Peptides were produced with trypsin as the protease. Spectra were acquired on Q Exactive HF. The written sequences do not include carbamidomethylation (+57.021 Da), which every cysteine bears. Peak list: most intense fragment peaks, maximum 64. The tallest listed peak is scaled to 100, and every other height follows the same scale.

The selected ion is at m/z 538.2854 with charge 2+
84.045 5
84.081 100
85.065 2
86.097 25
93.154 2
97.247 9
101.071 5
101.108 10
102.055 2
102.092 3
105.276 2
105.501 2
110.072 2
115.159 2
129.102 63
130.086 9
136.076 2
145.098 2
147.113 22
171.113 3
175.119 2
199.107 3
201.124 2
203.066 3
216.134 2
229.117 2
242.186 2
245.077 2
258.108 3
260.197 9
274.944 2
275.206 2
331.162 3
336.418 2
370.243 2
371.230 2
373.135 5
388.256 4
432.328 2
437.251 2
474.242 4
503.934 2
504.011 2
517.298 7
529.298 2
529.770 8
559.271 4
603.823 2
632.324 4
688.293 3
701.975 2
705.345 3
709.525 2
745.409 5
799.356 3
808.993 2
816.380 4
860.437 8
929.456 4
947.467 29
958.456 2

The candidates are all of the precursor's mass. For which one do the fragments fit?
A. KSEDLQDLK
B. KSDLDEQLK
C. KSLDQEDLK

B, which is KSDLDEQLK.

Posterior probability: 99%
Peak annotations:
imm(E-H2O)	84.045
imm(K-NH3)	84.081
imm(L/I)	86.097
imm(Q)	101.071
a_1	101.108
imm(E)	102.055
y_1-H2O	129.102
y_1-NH3	130.086
y_1	147.113
b_2-NH3	199.107
b_2	216.134
y_2-H2O	242.186
y_2	260.197
b_3	331.162
y_3-H2O	370.243
y_3-NH3	371.230
int. DEQ	373.135
y_3	388.256
y_8++	474.242
y_4	517.298
p-NH3++	529.770
b_5	559.271
y_5	632.324
y_6	745.409
b_7	816.380
y_7	860.437
b_8	929.456
y_8	947.467